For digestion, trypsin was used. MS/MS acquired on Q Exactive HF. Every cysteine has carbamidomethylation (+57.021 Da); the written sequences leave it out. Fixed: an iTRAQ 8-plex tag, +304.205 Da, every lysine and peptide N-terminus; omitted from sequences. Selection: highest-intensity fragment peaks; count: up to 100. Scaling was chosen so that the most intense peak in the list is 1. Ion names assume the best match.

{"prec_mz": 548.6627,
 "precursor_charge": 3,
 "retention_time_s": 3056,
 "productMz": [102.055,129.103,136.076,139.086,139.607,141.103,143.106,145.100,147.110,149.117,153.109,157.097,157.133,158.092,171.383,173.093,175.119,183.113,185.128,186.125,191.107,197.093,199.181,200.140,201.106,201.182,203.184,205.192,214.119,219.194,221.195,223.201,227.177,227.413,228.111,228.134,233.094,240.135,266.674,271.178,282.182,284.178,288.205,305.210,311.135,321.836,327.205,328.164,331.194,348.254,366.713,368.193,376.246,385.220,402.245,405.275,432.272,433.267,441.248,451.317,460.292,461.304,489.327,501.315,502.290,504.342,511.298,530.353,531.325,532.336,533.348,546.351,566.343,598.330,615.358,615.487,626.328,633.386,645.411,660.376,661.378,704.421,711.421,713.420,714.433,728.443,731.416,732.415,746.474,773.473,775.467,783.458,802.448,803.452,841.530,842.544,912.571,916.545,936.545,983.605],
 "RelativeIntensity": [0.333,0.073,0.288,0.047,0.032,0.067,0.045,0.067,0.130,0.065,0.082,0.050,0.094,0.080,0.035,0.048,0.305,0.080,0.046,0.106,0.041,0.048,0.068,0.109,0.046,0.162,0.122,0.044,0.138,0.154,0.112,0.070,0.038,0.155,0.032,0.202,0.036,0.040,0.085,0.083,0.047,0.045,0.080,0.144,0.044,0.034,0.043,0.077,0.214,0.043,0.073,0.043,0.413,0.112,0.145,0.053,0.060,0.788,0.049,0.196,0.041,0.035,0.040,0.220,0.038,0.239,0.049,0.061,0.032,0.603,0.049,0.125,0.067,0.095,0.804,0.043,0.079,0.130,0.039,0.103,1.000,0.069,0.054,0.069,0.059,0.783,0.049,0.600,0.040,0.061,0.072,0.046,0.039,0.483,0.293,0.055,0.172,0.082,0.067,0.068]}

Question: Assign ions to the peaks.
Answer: 102.055 (imm(E)) | 129.103 (GV-CO internal) | 157.097 (GV internal) | 157.133 (AL-CO internal) | 158.092 (y1-NH3) | 175.119 (y1) | 185.128 (AL internal) | 186.125 (NV-CO internal) | 199.181 (LL-CO internal) | 200.140 (LN-CO internal) | 214.119 (NV internal) | 227.177 (LL internal) | 228.134 (LN internal) | 271.178 (y2-NH3) | 288.205 (y2) | 305.210 (cleaved tag) | 327.205 (LNV internal) | 328.164 (NVN internal) | 348.254 (a1) | 376.246 (b1) | 385.220 (y3-NH3) | 402.245 (y3) | 405.275 (a2) | 433.267 (b2) | 441.248 (LNVN internal) | 501.315 (y4) | 504.342 (a3) | 532.336 (b3) | 598.330 (y5-NH3) | 615.358 (y5) | 633.386 (a4) | 661.378 (b4) | 704.421 (a5) | 711.421 (y6-NH3) | 728.443 (y6) | 732.415 (b5) | 775.467 (a6) | 803.452 (b6) | 841.530 (y7) | 912.571 (y8) | 916.545 (b7) | 983.605 (y9)

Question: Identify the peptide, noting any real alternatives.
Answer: {"AGVEAALLNVNLR": "99%"}

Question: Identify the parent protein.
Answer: Arachidonate--CoA ligase (SLC27A1, A0A452GAX6), residues 151 to 163; the same sequence is also encoded elsewhere (other genes: 1).

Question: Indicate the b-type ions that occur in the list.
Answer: b1, b2, b3, b4, b5, b6 and b7.

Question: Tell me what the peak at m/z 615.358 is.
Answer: The annotation at m/z 615.358 is y5, which stands for the last 5 residues (NVNLR), charge 1+.

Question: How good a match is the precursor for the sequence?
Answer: Theoretical m/z 548.6630; mass error -0.6 ppm.